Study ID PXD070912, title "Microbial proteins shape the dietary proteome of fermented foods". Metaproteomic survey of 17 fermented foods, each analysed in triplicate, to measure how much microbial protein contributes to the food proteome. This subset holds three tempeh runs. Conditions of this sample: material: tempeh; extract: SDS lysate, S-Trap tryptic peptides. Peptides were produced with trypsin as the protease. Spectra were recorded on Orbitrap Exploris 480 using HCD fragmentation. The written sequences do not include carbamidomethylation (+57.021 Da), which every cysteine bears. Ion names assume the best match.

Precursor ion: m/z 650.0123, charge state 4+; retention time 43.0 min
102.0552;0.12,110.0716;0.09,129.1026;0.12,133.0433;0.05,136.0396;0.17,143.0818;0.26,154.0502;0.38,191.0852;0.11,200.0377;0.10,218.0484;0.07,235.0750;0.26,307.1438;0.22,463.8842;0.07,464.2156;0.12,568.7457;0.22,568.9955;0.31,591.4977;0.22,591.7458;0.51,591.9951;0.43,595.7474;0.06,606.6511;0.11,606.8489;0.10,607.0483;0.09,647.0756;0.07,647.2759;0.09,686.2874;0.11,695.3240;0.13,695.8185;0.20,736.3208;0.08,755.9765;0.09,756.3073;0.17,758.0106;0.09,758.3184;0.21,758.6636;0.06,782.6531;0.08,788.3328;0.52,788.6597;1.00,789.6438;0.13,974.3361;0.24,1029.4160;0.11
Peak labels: y2 307.1438 | y11++ 695.3240 | y11+++ 463.8842 | y18+++ 755.9765 | y19+++ 788.3328 | y19++++ 591.4977 | b2 235.0750 | y1-H2O 129.1026 | E immonium 102.0552 | H immonium 110.0716 | C(cam) immonium 133.0433 | y11+++ isotope 464.2156 | y19++++ isotope 591.7458 | y19++++ 2nd isotope 591.9951 | y18+++ isotope 756.3073
Candidate: SM[Oxidation]PPQCSCEDIRLNSCHSDCK
Conf.: about even, 60%
Other contenders: anything else [about even, 40%]